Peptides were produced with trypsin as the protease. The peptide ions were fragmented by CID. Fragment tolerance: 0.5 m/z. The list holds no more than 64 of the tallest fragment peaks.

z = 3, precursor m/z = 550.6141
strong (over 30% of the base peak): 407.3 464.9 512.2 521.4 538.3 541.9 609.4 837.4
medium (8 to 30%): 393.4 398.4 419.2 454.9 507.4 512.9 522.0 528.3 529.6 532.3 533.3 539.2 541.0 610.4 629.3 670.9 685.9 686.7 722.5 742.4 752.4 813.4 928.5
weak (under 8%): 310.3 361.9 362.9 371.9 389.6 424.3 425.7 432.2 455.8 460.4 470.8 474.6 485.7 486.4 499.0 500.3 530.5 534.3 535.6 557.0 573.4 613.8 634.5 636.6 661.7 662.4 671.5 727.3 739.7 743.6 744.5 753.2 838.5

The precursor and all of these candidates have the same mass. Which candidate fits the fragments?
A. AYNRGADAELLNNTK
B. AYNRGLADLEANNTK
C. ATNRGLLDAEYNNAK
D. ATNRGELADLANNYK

Selected: D, ATNRGELADLANNYK.

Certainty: 0.99
Annotation:
310.3,y2
371.9,b7^2+
398.4,b8-18^2+
407.3,b8^2+
419.2,y7^2+
424.3,y3
454.9,y8^2+
464.9,b9^2+
500.3,b5
521.4,b10^2+
538.3,y4
539.2,y4 iso1
557.0,b11^2+
609.4,y5
610.4,y5 iso1
613.8,b12^2+
629.3,b6
670.9,b13^2+
722.5,y6
742.4,b7
743.6,b7 iso1
752.4,b14^2+
813.4,b8
837.4,y7
838.5,y7 iso1
928.5,b9